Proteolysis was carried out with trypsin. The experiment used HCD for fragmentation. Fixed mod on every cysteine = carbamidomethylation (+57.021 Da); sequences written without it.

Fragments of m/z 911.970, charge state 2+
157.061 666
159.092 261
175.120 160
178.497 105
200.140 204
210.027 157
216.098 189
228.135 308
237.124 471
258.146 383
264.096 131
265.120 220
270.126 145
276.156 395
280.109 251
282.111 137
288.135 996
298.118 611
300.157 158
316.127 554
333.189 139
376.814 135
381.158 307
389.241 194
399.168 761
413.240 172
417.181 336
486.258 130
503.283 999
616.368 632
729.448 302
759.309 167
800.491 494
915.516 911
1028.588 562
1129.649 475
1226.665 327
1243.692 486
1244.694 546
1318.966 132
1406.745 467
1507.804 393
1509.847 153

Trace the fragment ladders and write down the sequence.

The precursor at m/z 911.970 with charge 2+ has a neutral mass of 1821.925 Da.

Series: y; read from: C-terminus; start: water plus a proton (19.018):
y2 276.156: +257.138 = a gap consistent with E + K, or R + T
y3 389.241: +113.085 = L/I
y4 503.283: +114.042 = N
y5 616.368: +113.085 = L/I
y6 729.448: +113.080 = L/I
y7 800.491: +71.043 = A
y8 915.516: +115.025 = D
y9 1028.588: +113.072 = L/I
y10 1129.649: +101.061 = T
y11 1243.692: +114.043 = N
y12 1406.745: +163.053 = Y
y13 1507.804: +101.059 = T
Between the last y ion and the whole peptide (MH+): 315.13 = a gap consistent with E + W

b series | from N-terminus | start H+ (1.007):
b2 316.127: +315.120 = a gap consistent with E + W
b3 417.181: +101.054 = T

Putting the steps together: <gap 315.120>TYNTLDALLNL<gap 257.138>. This is not a full sequence. Each L may be isoleucine.

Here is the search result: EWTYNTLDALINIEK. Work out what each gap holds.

The gap of 315.120 is EW, calculated 315.122.
The gap of 257.138 is EK, calculated 257.138.
Its calculated mass is 1821.915 Da, and the precursor gives 1821.925.

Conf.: secure
Peak labels: 276.156: y2; 389.241: y3; 503.283: y4; 616.368: y5; 729.448: y6; 800.491: y7; 915.516: y8; 1028.588: y9; 1129.649: y10; 1243.692: y11; 1406.745: y12; 1507.804: y13; 316.127: b2; 417.181: b3; 258.146: y2-H2O; 486.258: y4-NH3; 1226.665: y11-NH3; 298.118: b2-H2O; 399.168: b3-H2O; 288.135: a2; 200.140: int(IN-CO); 216.098: int(NT); 228.135: int(IN); 237.124: int(TY-CO); 265.120: int(TY); 300.157: int(LDA); 413.240: int(LDAL); 159.092: imm W; 1244.694: y11 M+1